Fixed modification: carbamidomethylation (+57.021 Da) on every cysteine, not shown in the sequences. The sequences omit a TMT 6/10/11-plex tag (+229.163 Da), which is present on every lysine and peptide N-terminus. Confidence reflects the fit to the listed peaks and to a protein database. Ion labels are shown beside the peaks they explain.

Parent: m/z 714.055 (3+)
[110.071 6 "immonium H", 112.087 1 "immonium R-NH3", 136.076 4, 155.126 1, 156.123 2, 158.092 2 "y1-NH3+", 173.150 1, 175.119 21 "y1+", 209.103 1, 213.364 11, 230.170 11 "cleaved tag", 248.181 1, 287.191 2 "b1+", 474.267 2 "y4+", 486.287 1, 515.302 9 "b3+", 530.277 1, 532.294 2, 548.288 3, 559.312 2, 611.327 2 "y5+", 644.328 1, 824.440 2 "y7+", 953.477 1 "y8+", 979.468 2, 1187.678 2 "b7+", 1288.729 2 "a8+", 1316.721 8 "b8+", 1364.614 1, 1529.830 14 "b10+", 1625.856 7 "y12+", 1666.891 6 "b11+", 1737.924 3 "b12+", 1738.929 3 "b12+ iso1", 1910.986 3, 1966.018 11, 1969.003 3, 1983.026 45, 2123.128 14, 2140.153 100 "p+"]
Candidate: GLDSNKNEVNHAIDR
ID confidence: confident
Could also be: none found
PTMs: only the fixed ones | Bond coverage: 8 of 14 | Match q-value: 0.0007 | Organism: Homo sapiens

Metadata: Origin (species): Homo sapiens. Sample details: material: esophageal biopsy; multiplexed: Barrett's esophagus, paired adjacent normal and non-Barrett's control biopsies. Peptides were produced with trypsin as the protease. The spectra were recorded on Q Exactive HF-X. The software merged each recognised isotope cluster into one peak at charge 1.